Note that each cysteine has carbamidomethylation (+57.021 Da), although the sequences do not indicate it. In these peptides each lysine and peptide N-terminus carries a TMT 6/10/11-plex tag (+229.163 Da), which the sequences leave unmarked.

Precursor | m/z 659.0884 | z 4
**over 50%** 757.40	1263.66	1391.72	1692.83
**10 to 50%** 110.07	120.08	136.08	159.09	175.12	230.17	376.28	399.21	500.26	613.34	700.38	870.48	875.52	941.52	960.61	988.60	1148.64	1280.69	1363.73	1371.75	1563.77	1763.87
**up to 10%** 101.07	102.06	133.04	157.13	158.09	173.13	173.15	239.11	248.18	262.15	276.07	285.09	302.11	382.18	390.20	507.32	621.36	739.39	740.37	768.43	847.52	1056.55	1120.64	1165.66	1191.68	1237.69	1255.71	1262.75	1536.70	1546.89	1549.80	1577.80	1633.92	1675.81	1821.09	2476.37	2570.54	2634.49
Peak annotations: immonium Q 101.07, immonium H 110.07, immonium C(cam) 133.04, y1-NH3 158.09, immonium W 159.09, y1 175.12, whole tag 230.17, int. TH 239.11, y2 262.15, int. CD 276.07, int. WD 302.11, y3-NH3 382.18, b1 390.20, y3 399.21, y4 500.26, y5 613.34, y6 700.38, y7-H2O 739.39, y7-NH3 740.37, y7 757.40, a3 847.52, y8 870.48, b3 875.52, y9 941.52, a4 960.61, b4 988.60, y10 1056.55, a5 1120.64, b5 1148.64, b6 1263.66, a7 1363.73, b7 1391.72, a8 1549.80, b8 1577.80, b9-NH3 1675.81, b9 1692.83, b10 1763.87
Peptide call: CQKICDQWDALGSLTHSR
Assignment confidence: confident
Modifications: only the fixed ones | Elemental formula: C106[13C]8H183N31[15N]2O34S2 | Intensity explained: 80% | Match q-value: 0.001 | From protein: Alpha-actinin-4 (ACTN4, O43707) | Protein's organism: Homo sapiens | Observed mass: 2632.324 Da | Order not fixed by the main ion series: Q2-K3

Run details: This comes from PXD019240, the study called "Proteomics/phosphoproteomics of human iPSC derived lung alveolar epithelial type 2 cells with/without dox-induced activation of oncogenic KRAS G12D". Sampled organism(s): Homo sapiens. Conditions of this sample: strain: iPSC line with NKX2-1 GFP and SFTPC tdTomato reporters; material: iPSC-derived alveolar epithelial type 2 cells; genotype: doxycycline-inducible KRAS G12D in AAVS1; extract: whole proteome; tmt mix: doxycycline vs vehicle. The digestion used trypsin. The mass spectrometer used for acquisition was Q Exactive HF-X. Multiply charged fragments may be listed at their singly charged m/z, since the data were charge-deconvoluted.